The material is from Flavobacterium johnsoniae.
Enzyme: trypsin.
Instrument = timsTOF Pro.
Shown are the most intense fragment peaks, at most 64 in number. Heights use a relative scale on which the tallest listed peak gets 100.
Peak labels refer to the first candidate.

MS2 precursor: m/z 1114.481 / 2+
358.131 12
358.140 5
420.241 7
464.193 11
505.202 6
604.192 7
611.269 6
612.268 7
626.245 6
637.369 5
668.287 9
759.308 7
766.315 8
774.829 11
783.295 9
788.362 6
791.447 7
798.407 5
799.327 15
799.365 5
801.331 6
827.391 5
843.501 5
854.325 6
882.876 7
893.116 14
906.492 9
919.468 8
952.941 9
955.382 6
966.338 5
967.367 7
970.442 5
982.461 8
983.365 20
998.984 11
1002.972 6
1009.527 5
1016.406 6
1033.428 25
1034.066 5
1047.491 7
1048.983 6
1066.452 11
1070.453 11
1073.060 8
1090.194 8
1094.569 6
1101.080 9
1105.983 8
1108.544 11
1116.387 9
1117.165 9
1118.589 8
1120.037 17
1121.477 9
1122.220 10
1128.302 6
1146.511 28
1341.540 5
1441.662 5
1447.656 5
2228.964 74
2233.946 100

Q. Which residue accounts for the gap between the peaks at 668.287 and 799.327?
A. Between the peaks lies a gap of 131.040, matching methionine (M), for which the residue mass is 131.040.

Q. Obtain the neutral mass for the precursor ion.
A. 2226.947 Da, where the mass equals 2 times (m/z − 1.00728).

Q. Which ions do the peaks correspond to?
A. y(10) = 1146.51, y(9) = 1033.43, b(8) = 983.37, y(7) = 799.33, b(6) = 783.30, y(6) = 668.29, a(8) = 955.38, b(7) = 854.33, y(9)-NH3 = 1016.41, y(5) = 611.27, b(4) = 505.20, b(3) = 358.14, b(8)-NH3 = 966.34

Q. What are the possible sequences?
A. NNEFDYAEVLSFMGDGYEK (very strong, 99%)

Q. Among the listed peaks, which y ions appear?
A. y5, y6, y7, y9 and y10.

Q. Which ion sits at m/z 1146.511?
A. m/z 1146.511 corresponds to y(10), i.e. the last 10 residues (LSFMGDGYEK), charge 1+.